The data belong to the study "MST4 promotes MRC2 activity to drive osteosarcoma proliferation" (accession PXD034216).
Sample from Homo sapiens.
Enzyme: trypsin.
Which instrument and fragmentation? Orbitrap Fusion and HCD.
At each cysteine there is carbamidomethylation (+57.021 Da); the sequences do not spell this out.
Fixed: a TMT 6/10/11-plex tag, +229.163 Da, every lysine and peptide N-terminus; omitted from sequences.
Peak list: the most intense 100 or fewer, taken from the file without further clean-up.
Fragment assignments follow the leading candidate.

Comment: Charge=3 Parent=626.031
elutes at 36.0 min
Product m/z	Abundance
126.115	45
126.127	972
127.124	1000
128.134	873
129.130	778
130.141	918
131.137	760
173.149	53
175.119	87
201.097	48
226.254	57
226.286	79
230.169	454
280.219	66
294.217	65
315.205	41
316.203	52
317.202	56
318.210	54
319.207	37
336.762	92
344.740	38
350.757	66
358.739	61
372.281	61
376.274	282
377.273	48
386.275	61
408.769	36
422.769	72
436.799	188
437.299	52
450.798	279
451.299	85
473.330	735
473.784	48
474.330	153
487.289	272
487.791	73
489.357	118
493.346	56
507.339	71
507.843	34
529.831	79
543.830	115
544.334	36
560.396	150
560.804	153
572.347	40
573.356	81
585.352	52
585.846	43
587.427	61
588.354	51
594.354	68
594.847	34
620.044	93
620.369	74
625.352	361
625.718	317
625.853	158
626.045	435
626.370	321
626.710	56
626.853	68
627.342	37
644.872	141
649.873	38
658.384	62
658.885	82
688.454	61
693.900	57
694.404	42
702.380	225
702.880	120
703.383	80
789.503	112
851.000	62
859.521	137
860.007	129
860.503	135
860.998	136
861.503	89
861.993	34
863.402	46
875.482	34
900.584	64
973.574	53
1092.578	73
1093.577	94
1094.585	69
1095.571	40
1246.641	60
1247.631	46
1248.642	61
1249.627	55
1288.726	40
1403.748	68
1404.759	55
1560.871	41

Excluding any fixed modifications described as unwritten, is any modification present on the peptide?
No modifications to list.

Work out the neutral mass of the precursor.
It comes to 1875.071 Da, via (m/z − 1.00728) × 3.

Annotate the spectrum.
376.274 -> y1, 473.330 -> y2, 588.354 -> y3, 863.402 -> y5, 587.427 -> b1, 294.217 -> b1++, 350.757 -> b2++, 386.275 -> b3++, 900.584 -> b4, 450.798 -> b4++, 507.339 -> b5++, 1288.726 -> b7, 644.872 -> b7++, 1403.748 -> b8, 702.380 -> b8++, 377.273 -> b3-H2O++, 230.169 -> cleaved tag, 126.115 -> reporter ion, 126.127 -> reporter ion, 127.124 -> reporter ion, 128.134 -> reporter ion, 129.130 -> reporter ion, 130.141 -> reporter ion, 131.137 -> reporter ion, 451.299 -> b4++ 13C, 474.330 -> y2 13C, 507.843 -> b5++ 13C, 702.880 -> b8++ 13C, 703.383 -> b8++ 13C2, 1404.759 -> b8 13C

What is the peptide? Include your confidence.
KIAELCDDPK (prob. 99%)

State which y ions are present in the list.
y1, y2, y3 and y5.

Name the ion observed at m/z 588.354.
m/z 588.354 is due to y3, that is, the last 3 residues (DPK), charge 1+.

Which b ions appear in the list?
b1, b2, b3, b4, b5, b7 and b8.